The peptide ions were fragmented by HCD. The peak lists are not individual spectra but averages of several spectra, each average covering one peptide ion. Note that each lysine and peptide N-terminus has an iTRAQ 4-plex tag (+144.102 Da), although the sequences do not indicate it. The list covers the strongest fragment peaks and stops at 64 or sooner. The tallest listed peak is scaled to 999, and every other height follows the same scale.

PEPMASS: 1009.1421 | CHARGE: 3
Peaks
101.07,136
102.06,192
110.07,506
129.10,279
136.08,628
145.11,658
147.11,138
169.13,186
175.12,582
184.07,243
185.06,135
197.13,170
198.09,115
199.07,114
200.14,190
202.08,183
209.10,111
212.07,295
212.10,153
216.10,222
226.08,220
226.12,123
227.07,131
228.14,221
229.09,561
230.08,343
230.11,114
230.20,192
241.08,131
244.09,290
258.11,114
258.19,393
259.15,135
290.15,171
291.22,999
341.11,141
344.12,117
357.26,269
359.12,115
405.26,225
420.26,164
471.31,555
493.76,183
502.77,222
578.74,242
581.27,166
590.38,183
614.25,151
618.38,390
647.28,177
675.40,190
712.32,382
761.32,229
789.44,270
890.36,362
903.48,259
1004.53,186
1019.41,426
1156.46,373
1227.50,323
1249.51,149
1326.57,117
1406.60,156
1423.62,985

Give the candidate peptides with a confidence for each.
IVNFGNNTQENNIPVAHEENNNEDR
Estimated probability: 0.99

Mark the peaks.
{"101.07": "immonium Q", "102.06": "immonium E", "110.07": "immonium H", "145.11": "intact tag", "169.13": "int PV-CO", "175.12": "y1", "197.13": "int PV", "198.09": "int NT-H2O", "200.14": "int NI-CO", "209.10": "int AH", "212.10": "int TQ-H2O", "216.10": "int NT", "226.08": "int EN-H2O", "228.14": "int NI", "229.09": "int NN", "230.11": "int TQ", "230.20": "a1", "244.09": "int EN", "258.11": "int QE", "258.19": "b1", "290.15": "y2", "341.11": "int NED-H2O", "357.26": "b2", "359.12": "int NED", "471.31": "b3", "578.74": "y9²⁺", "590.38": "a4", "614.25": "y10²⁺", "618.38": "b4", "647.28": "y5", "675.40": "b5", "712.32": "y12²⁺", "761.32": "y6", "789.44": "b6", "890.36": "y7", "903.48": "b7", "1004.53": "b8", "1019.41": "y8", "1156.46": "y9", "1227.50": "y10", "1326.57": "y11", "1406.60": "y12-NH3", "1423.62": "y12"}